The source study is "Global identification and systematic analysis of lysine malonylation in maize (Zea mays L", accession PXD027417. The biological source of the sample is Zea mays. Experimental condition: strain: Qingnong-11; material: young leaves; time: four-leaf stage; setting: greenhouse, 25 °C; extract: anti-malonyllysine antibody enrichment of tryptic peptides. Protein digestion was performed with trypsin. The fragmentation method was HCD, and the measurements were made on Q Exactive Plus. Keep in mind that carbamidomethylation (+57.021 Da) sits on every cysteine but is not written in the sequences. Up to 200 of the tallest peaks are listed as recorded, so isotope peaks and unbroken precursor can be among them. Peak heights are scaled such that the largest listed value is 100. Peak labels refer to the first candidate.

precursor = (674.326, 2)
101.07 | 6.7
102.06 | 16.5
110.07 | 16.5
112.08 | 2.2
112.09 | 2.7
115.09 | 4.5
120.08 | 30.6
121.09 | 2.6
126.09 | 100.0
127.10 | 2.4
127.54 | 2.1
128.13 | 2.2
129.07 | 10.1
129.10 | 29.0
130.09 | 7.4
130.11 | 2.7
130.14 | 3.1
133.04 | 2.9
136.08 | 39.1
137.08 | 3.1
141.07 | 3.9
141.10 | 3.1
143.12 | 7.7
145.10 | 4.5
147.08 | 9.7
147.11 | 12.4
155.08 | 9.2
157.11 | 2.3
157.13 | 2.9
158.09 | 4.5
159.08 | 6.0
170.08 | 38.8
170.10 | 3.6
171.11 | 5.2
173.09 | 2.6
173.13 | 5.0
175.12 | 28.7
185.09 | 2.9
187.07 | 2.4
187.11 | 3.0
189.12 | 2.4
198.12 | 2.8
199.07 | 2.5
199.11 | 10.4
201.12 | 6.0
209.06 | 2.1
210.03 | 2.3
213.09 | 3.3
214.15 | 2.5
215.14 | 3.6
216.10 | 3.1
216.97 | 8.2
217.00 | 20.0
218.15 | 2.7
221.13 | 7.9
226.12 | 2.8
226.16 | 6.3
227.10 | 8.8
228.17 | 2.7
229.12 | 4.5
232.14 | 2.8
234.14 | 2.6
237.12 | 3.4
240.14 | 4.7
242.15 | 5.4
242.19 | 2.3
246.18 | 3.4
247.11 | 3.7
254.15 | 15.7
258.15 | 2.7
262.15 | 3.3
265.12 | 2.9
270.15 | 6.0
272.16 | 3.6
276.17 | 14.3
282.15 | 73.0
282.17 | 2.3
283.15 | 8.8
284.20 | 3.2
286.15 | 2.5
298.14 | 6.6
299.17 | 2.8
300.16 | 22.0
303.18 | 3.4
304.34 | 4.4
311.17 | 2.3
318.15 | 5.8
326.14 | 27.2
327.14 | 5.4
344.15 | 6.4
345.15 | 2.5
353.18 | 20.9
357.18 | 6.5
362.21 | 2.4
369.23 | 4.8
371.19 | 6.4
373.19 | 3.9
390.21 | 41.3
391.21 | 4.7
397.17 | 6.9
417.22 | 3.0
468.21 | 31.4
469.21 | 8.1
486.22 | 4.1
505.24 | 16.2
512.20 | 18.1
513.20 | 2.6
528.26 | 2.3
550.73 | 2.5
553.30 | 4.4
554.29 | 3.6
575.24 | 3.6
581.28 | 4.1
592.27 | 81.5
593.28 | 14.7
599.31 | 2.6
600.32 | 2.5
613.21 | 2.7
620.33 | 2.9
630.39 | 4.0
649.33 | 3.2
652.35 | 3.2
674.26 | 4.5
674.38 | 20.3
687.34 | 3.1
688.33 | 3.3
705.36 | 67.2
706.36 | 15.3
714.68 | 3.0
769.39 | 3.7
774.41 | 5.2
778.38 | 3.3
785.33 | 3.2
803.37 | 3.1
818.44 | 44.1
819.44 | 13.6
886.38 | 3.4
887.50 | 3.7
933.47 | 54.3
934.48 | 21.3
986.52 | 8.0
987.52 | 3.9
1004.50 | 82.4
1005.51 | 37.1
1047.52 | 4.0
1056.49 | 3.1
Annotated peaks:
101.07: imm Q
102.06: a1
112.09: imm R-17
157.11: y1-18
158.09: y1-17
159.08: internal AD-28
173.13: internal LS-28
175.12: y1
187.07: internal AD
201.12: internal LS
216.10: internal SQ
229.12: internal DL
286.15: y2-17
300.16: internal ADL
303.18: y2
326.14: b2-18
327.14: b2-18 iso1
344.15: b2
345.15: b2 iso1
353.18: y6(2+)
373.19: y3-17
390.21: y3
391.21: y3 iso1
397.17: b3-18
505.24: y4
512.20: b4-18
513.20: b4-18 iso1
575.24: y5-17
592.27: y5
593.28: y5 iso1
688.33: y6-17
705.36: y6
706.36: y6 iso1
818.44: y7
819.44: y7 iso1
933.47: y8
934.48: y8 iso1
1004.50: y9
1005.51: y9 iso1
Putative peptide: EK[+86.0004]ADLLSDSQR, 99%
Modified residues: malonylation on K2 | Formula: C54H90N16O24 | Monoisotopic mass: 1346.6314 Da | Cleavages seen: 9 of 10 | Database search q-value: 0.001 | Order taken from the database: E1-K2